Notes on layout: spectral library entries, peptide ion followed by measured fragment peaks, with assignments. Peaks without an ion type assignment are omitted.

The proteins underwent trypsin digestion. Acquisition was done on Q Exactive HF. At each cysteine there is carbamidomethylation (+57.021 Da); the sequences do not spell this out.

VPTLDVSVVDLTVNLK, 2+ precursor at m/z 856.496
129.103 650 y1-H2O
130.086 195 y1-NH3
147.113 723 y1
169.134 737 a2
197.129 861 b2
298.177 522 b3
312.155 240 internal TLD-H2O
330.164 330 internal TLD
374.239 791 y3
401.199 164 internal DVSV
427.220 999 internal PTLD
526.288 923 b5
802.463 189 y7
1087.632 364 y10
1088.622 261 y10 13C
1301.724 348 y12
Confidence: high